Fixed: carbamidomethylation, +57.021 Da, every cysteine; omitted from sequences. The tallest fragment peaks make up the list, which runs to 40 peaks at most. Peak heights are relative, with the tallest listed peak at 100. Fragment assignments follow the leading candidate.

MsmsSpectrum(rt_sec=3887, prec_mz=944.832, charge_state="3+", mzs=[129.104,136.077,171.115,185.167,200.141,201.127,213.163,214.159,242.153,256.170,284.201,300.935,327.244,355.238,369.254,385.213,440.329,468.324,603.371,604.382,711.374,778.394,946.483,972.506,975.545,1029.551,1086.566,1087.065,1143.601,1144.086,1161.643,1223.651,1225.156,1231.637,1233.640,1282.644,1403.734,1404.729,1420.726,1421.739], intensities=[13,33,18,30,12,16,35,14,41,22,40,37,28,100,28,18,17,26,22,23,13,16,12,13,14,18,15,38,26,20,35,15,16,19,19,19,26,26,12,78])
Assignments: imm(Y) at 136.077, b2 at 171.115, b4 at 385.213, y15++ at 972.506, y17++ at 1086.566
Top candidate: LGVDYLDLYLIHWASPHYIETWK, probability 60%
Measured neutral mass: 2831.474 Da

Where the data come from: Conditions of this sample: material: bacterial cells; medium: meat simulation medium; time: exponential growth phase. Protease: trypsin. Spectra were recorded on Q Exactive HF-X using HCD fragmentation.